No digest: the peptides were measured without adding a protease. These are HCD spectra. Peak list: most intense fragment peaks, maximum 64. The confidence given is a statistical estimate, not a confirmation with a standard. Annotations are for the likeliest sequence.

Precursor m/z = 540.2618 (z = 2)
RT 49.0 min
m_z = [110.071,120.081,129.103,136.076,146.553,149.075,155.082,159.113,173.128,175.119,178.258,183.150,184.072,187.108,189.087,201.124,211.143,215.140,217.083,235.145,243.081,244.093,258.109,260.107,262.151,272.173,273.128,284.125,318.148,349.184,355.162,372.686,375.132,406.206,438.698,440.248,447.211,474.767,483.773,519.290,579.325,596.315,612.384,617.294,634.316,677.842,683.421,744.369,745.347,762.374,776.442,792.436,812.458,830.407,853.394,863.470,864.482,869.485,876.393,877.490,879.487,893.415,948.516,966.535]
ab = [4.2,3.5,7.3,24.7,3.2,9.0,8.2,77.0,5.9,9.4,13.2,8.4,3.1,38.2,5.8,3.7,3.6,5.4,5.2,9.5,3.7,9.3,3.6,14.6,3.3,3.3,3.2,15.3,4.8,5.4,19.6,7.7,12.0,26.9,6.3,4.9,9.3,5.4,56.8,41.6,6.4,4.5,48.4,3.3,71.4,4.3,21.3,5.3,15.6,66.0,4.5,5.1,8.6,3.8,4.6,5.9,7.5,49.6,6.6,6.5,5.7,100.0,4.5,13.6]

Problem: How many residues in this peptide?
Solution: 10 residues.

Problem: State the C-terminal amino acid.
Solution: Arginine [R].

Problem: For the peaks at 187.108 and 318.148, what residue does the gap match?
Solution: Difference 131.040, in line with methionine (M) (residue mass 131.040).

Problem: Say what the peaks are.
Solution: 159.113 = a2, 175.119 = y1, 187.108 = b2, 244.093 = int(QD), 260.107 = int(MQ), 262.151 = y2, 318.148 = b3, 349.184 = y3, 372.686 = y7-18^2+, 375.132 = int(MQD), 406.206 = y4, 438.698 = y8-17^2+, 447.211 = y8^2+, 519.290 = y5, 617.294 = y6-17, 634.316 = y6, 744.369 = y7-18, 745.347 = y7-17, 762.374 = y7, 876.393 = y8-17, 893.415 = y8

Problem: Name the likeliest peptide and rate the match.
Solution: SVMQDLGSSR [firm, 99%]

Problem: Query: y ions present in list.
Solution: y1, y2, y3, y4, y5, y6, y7 and y8.

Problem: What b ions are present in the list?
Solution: b2 and b3.

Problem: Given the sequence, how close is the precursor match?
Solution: +1.2 ppm, based on a calculated m/z of 540.2611.

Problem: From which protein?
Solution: E3 ubiquitin-protein ligase TRIP12 (TRIP12, Q14669), residues 1604 to 1613.